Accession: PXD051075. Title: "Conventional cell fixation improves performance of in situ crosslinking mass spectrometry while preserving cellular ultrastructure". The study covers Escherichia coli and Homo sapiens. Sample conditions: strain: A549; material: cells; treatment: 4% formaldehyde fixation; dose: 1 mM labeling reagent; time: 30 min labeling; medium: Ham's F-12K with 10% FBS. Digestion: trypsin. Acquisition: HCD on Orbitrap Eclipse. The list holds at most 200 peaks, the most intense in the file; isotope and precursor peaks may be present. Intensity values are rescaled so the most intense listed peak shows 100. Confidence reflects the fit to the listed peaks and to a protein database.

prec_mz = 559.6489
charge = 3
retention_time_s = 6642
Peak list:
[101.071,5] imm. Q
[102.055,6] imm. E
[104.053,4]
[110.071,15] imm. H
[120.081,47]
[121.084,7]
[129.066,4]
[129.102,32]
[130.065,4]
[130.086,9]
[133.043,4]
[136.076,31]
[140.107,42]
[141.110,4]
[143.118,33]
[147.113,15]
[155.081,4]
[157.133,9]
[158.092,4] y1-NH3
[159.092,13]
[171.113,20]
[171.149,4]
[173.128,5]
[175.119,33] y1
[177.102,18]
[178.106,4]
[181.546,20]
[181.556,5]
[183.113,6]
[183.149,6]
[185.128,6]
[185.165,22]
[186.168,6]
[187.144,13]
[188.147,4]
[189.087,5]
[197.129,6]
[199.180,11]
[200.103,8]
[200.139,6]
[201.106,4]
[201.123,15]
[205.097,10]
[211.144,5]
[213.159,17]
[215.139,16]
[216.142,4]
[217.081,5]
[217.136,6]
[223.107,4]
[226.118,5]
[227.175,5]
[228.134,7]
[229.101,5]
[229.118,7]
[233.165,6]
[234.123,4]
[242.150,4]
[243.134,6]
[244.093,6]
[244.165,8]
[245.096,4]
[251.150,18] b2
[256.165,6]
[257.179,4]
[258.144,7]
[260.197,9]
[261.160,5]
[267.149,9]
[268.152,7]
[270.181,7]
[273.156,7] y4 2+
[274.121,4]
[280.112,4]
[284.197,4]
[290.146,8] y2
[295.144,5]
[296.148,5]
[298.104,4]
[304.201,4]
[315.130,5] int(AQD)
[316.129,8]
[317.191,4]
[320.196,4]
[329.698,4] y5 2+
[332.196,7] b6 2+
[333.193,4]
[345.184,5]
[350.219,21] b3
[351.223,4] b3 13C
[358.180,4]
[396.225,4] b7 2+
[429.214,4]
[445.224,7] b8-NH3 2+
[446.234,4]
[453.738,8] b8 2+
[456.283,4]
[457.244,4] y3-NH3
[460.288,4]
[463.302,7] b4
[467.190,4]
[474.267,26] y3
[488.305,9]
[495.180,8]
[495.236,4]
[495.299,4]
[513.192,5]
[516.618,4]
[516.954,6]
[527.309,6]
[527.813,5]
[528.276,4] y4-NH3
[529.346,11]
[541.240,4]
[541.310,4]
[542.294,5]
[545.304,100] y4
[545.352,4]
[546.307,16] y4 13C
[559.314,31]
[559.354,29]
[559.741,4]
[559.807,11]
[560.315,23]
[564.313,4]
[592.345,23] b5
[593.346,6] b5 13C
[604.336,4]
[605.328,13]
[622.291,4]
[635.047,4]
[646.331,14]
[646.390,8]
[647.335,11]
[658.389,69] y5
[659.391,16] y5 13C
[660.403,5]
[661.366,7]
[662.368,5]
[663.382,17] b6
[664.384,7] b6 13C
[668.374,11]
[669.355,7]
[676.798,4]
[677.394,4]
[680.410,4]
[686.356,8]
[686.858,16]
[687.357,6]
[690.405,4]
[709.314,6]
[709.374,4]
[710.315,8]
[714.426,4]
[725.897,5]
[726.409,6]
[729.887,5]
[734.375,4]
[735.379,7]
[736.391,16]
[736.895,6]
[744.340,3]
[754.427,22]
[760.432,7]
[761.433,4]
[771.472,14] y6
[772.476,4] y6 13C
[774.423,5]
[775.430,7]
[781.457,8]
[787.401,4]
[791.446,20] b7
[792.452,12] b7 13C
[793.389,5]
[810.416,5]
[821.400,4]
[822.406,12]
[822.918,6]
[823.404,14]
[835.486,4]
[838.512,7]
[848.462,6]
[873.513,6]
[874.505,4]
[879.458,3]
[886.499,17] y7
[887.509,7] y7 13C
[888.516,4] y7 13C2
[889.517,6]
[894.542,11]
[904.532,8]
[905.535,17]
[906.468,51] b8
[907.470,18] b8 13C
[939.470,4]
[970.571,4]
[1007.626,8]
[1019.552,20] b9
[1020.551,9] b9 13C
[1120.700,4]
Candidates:
* IHVLEAQDLIAK(+56.03)DR | strong, 90%
Modifications: propionylation on K12
Chemical formula: C74H125N21O23
Error: -0.5 ppm
Explained intensity: 32%
Bonds covered: 12 of 13
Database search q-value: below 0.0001
Taxon: Homo sapiens
Observed mass: 1675.925 Da